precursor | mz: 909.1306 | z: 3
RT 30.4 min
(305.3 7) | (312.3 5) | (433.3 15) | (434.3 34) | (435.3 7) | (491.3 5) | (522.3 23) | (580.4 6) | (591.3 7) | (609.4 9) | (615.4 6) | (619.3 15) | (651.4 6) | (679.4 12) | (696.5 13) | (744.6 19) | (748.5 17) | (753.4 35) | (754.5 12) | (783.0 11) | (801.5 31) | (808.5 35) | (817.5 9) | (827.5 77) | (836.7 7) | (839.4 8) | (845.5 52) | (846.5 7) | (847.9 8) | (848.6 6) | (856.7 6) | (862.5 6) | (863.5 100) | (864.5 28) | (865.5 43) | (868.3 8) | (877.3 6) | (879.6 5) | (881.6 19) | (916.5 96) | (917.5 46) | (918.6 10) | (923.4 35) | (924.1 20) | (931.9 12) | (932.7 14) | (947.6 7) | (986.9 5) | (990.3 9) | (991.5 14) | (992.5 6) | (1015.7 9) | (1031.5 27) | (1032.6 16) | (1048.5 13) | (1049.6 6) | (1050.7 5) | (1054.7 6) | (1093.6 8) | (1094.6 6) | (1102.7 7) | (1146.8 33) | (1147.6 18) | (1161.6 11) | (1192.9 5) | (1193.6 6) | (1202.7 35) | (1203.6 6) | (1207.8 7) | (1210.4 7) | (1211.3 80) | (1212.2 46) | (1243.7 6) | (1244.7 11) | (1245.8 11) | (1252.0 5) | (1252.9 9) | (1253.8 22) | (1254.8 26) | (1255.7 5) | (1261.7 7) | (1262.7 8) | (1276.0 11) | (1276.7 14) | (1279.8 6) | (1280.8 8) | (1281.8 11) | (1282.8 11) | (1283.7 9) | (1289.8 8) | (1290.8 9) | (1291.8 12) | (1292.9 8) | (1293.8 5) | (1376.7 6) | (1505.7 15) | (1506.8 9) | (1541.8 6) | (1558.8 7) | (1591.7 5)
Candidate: [iTRAQ8plex]-EGQEDQGLTK[iTRAQ8plex]DYGSSPLHR, high, 99%
Modified residues: an iTRAQ 8-plex tag on the N-terminus and an iTRAQ 8-plex tag on K10 | Precursor error: -8.4 ppm | Share of listed intensity explained: 41% | Bond coverage: 16 of 18 | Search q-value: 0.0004 | Protein: Polypyrimidine tract-binding protein 1 (Ptbp1, Q00438) | Neutral mass: 2724.370 Da
Interpreted peaks: 863.5 -> b5, 916.5 -> y8, 917.5 -> y8 isotope, 753.4 -> y7, 434.3 -> b1, 1146.8 -> y18^2+, 864.5 -> b5 isotope, 1031.5 -> y9, 522.3 -> y4, 748.5 -> b4, 1032.6 -> y9 isotope, 619.3 -> b3, 991.5 -> b6, 1048.5 -> b7, 696.5 -> y6, 931.9 -> y14^2+, 754.5 -> y7 isotope, 679.4 -> y6-NH3, 1161.6 -> b8, 783.0 -> y11^2+, 609.4 -> y5, 1015.7 -> b13^2+, 1262.7 -> b9, 847.9 -> b10^2+, 1093.6 -> b15-H2O^2+, 868.3 -> y13^2+, 305.3 -> y5^2+, 1207.8 -> b17^2+, 435.3 -> b1 isotope, 1102.7 -> b15^2+, 992.5 -> b6 isotope, 1049.6 -> b7 isotope, 312.3 -> y2, 491.3 -> b2

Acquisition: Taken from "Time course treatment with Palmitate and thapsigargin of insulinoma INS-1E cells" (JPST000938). Species of origin: Rattus rattus. Experimental condition: material: INS-1E insulinoma cells; strain: INS-1E. The protein sample was treated with trypsin for digestion. Instrument: LTQ Orbitrap Velos (fragmentation by CID). Fragments were measured at unit resolution, so match them within 0.5 m/z.